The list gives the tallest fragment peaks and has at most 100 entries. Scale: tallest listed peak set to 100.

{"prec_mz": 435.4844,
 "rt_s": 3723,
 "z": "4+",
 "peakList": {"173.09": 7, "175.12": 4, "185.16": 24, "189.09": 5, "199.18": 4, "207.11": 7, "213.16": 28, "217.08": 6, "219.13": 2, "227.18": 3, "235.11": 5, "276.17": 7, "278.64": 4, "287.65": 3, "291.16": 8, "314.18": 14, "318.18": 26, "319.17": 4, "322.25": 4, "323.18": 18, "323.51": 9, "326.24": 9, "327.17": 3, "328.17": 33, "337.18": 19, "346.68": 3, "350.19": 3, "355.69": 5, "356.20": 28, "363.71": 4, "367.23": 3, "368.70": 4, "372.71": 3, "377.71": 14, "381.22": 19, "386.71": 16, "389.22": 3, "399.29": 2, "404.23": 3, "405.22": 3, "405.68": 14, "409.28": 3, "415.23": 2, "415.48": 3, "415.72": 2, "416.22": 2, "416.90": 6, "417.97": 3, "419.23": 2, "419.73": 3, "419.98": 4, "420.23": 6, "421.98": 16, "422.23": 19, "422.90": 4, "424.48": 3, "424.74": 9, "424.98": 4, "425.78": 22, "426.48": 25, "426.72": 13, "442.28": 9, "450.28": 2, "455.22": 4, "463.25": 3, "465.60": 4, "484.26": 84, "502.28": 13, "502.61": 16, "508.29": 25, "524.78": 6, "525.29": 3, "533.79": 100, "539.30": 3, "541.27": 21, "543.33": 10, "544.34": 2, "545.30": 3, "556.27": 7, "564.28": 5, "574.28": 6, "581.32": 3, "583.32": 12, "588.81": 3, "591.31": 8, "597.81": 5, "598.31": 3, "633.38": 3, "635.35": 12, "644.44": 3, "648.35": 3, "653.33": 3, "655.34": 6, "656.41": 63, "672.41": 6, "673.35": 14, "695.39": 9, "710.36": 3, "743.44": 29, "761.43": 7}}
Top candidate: DTQKTVVTGVEMFRK 95%
Modifications: none
Monoisotopic mass: 1737.9084 Da
Precursor mass error: +0.1 ppm
Explained intensity: 40%
Residues the ladder does not order: D1-T2, T8-G9, F13-K15
Marked peaks: 189.09 [a2], 217.08 [b2], 278.64 [b5-H2O++], 287.65 [b5++], 291.16 [y4++], 328.17 [b6-H2O++], 337.18 [b6++], 346.68 [y5-H2O++], 355.69 [y5++], 356.20 [y9+++], 377.71 [b7-H2O++], 386.71 [b7++], 389.22 [y10+++], 405.22 [y6++], 422.90 [y11+++], 450.28 [y3], 455.22 [b4-H2O], 465.60 [y12+++], 484.26 [y8++], 508.29 [y13+++], 524.78 [y9-H2O++], 533.79 [y9++], 556.27 [b5-H2O], 581.32 [y4], 583.32 [y10++], 655.34 [b6-H2O], 673.35 [b6], 710.36 [y5]

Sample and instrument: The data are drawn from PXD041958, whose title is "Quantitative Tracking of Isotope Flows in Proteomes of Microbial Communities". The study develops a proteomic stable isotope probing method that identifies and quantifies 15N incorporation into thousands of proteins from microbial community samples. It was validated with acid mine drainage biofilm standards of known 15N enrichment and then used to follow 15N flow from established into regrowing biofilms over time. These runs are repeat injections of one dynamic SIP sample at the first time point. The sample: organism: acid mine drainage microbial community; material: biofilm; time: time point 0; setting: laboratory bioreactor, 40 °C, aerobic. Protease: trypsin. The instrument in this experiment was LTQ Orbitrap Velos; ions were fragmented by CID.